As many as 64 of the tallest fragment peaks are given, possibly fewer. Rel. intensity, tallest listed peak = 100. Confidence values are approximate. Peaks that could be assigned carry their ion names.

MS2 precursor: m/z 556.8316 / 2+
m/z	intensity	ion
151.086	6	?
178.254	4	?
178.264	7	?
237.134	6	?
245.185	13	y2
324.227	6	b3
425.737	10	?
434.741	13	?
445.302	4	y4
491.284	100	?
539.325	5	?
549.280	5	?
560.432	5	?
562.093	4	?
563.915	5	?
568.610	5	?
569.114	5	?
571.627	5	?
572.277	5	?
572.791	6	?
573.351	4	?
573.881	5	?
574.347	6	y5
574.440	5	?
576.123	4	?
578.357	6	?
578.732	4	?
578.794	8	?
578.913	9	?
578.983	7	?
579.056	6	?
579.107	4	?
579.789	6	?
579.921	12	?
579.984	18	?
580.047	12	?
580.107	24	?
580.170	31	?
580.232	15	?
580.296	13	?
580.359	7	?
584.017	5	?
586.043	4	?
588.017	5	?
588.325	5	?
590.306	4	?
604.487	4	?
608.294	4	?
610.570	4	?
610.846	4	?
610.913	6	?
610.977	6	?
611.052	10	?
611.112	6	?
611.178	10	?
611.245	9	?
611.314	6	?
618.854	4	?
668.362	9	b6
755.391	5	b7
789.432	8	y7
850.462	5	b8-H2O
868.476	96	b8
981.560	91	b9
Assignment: LPISQESLLL, almost certain, 98%
PTMs: none; Molecular formula: C51H89N11O16; Theoretical neutral mass: 1111.6489 Da; Error: -0.2 ppm; Matched intensity: 33%; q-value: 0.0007; Source protein: Gamma-adducin (ADD3, Q9UEY8); Protein positions: 248-257; Taxon: Homo sapiens; Measured neutral mass: 1111.649 Da; Stretches of unproven order: L1-I3, S4-Q5

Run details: Sample origin: Homo sapiens. Experimental condition: material: brain tumor tissue; clinical group: medulloblastoma; extract: HLA class I immunoprecipitation (W6/32). Proteolytic digestion was not part of the sample preparation. Tandem mass spectra were obtained on Orbitrap Fusion Lumos by means of CID fragmentation.